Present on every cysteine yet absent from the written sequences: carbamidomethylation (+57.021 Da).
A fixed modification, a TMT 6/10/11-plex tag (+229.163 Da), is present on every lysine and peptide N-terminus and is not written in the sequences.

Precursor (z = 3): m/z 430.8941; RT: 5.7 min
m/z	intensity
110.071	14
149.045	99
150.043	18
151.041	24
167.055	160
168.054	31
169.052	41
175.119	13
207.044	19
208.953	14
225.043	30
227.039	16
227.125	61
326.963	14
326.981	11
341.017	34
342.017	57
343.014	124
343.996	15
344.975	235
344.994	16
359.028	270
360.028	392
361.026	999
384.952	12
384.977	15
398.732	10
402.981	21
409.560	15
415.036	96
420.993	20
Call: TM[Oxidation]TATHEVR (prob. 60%)
Fragment matches:
175.119  y1
409.560  precursor-CH4SO+++
110.071  imm H

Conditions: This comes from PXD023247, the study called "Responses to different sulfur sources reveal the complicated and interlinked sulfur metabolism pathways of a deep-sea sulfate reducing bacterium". The sample material stems from Oceanidesulfovibrio marinus. Conditions of this sample: run type: fraction series; strain: CS1; material: cells. The digesting enzyme was trypsin. The instrument in this experiment was Q Exactive Plus; ions were fragmented by HCD.